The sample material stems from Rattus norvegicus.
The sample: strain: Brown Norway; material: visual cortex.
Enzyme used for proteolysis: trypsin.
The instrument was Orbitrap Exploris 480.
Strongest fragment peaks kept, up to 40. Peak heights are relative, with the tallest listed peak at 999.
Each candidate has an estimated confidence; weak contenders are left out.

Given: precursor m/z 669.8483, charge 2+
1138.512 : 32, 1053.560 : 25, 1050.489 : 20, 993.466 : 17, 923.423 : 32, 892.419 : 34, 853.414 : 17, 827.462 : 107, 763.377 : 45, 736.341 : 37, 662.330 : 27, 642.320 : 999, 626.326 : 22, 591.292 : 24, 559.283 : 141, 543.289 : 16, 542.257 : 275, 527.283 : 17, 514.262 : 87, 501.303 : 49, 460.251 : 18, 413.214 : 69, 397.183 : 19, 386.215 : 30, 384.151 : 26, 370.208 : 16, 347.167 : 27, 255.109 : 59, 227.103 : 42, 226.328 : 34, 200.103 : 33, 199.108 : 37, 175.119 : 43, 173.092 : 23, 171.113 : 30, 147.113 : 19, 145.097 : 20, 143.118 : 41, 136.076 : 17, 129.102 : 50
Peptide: GLDPEPTQPGTVK - 90%
Formula: C58H95N15O21
Monoisotopic mass: 1337.6827 Da
Intensity explained: 13%
Backbone bonds with an ion: 5 of 12
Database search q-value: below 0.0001
Protein match: Neural cell adhesion molecule 1 (Ncam1, A0A8I6ACD2)
Position in protein: 983-995
Organism: Rattus norvegicus
Observed mass: 1337.682 Da
Residues whose order the peaks leave open: G1-L2, P4-E5, P6-Q8, P9-V12
Matched peaks: 147.113 = y1, 501.303 = y5, 827.462 = y8, 1053.560 = y10, 527.283 = y10++, 171.113 = b2, 129.102 = y1-H2O, 143.118 = a2